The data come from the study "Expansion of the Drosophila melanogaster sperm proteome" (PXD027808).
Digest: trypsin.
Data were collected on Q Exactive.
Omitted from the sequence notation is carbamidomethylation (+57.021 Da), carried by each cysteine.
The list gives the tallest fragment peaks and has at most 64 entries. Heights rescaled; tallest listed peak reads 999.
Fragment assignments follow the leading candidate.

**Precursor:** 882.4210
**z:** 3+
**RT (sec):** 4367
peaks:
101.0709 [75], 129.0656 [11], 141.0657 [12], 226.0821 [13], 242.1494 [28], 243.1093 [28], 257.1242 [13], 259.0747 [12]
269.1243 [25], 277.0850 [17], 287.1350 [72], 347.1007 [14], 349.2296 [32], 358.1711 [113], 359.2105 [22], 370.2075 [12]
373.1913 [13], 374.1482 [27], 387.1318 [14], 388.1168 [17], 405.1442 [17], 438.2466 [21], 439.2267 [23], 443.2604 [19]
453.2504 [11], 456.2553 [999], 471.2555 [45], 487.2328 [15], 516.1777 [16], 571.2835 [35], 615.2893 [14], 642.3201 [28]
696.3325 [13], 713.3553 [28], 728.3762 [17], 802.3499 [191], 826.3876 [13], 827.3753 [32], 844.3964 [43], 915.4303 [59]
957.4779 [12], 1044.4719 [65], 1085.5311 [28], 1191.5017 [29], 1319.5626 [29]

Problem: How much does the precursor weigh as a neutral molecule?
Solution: 2644.241 Da, found by subtracting 1.00728 from the m/z and multiplying the difference by 3.

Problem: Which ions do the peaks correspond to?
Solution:
456.2553,y4
571.2835,y5 +D
642.3201,y6 +A
802.3499,y7 +C
915.4303,y8 +I
1044.4719,y9 +E
1191.5017,y10 +M[Oxidation]
1319.5626,y11 +Q
287.1350,b3 +ASQ
358.1711,b4 +A
471.2555,b5 +I
713.3553,b7 +NQ
844.3964,b8 +M
957.4779,b9 +L
1085.5311,b10 +Q
438.2466,y4-H2O
439.2267,y4-NH3
141.0657,b2-H2O
269.1243,b3-H2O
453.2504,b5-H2O
696.3325,b7-NH3
826.3876,b8-H2O
827.3753,b8-NH3
443.2604,a5
242.1494,internal LQ
243.1093,internal NQ
257.1242,internal QQ
259.0747,internal M[Oxidation]E-H2O
277.0850,internal M[Oxidation]E
347.1007,internal CAD
370.2075,internal QLQ
373.1913,internal QML
374.1482,internal NQM
387.1318,internal QM[Oxidation]E-H2O
405.1442,internal QM[Oxidation]E
487.2328,internal INQM
101.0709,Imm-Q

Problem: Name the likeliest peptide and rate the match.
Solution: ASQAINQMLQLQQM[Oxidation]EICADPPSR (99%)

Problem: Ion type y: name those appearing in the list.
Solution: y4, y5, y6, y7, y8, y9, y10 and y11.

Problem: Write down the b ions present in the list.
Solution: b3, b4, b5, b7, b8, b9 and b10.

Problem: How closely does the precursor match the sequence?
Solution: A theoretical m/z of 882.4209 puts the error at +0.2 ppm.

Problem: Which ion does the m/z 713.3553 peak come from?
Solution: The m/z 713.3553 peak is b7, meaning the first 7 residues (ASQAINQ), charge 1+.